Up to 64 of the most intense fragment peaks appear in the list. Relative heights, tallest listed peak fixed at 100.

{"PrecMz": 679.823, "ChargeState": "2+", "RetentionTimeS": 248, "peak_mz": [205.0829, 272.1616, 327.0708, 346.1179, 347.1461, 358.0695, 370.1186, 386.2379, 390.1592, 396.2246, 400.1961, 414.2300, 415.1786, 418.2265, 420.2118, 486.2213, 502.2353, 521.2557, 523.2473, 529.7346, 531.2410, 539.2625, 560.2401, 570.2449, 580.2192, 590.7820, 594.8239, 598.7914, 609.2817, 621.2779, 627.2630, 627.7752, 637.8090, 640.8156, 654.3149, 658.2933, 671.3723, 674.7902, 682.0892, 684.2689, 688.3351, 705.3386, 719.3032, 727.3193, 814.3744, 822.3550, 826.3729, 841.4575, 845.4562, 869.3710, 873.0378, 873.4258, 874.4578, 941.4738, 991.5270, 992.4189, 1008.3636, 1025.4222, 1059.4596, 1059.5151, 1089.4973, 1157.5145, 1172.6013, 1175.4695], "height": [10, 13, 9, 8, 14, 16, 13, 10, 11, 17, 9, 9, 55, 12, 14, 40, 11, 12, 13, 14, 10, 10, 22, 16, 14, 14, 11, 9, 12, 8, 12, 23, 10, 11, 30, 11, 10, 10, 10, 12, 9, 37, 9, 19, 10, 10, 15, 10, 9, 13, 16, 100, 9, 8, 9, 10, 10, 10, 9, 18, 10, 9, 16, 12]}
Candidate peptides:
* [Carbamidomethyl]-IEDAPAPSTSADK, probability 0.70
Peak labels: 272.16 is a2+; 415.18 is b3+; 420.21 is y4+; 486.22 is b4+; 521.26 is y5+; 654.31 is b6+; 705.34 is y7+; 873.43 is y9+; 1059.52 is y11+

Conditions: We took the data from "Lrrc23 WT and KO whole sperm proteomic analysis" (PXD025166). Organism: Mus musculus. Sample details: material: sperm; genotype: Lrrc23 knockout; extract: urea lysate, trypsin digest. Digestion enzyme: trypsin. Recorded on timsTOF Pro.